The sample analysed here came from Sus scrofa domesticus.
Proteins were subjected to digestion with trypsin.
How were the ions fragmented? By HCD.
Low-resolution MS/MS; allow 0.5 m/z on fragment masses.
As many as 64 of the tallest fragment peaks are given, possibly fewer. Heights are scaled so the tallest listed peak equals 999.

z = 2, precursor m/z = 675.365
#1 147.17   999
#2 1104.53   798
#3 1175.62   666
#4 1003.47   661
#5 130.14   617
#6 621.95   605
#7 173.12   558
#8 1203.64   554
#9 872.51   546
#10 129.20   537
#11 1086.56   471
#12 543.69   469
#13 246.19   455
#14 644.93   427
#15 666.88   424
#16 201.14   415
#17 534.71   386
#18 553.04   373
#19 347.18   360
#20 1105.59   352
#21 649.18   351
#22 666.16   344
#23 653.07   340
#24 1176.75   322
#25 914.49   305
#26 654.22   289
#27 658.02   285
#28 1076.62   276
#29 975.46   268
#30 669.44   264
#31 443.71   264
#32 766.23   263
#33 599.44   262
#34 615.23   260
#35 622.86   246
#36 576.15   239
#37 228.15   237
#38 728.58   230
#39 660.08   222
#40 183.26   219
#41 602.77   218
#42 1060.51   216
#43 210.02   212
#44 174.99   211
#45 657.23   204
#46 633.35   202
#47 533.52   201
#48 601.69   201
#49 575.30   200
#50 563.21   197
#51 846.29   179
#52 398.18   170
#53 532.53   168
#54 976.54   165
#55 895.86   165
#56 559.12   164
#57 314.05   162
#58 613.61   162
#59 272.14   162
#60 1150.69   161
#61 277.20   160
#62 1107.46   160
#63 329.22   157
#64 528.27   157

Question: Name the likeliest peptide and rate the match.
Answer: {"SILNRGSSGMTVK": "99%"}

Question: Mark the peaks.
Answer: 147.17: y1 | 246.19: y2 | 347.18: y3 | 575.30: y11^2+ | 201.14: b2 | 872.51: b9 | 1003.47: b10 | 1104.53: b11 | 553.04: b11^2+ | 1203.64: b12 | 129.20: y1-18 | 130.14: y1-17 | 228.15: y2-18 | 329.22: y3-18 | 183.26: b2-18 | 1086.56: b11-18 | 173.12: a2 | 666.16: p-18^2+ | 1105.59: b11 13C

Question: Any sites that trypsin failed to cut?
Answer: n = 1; after R5.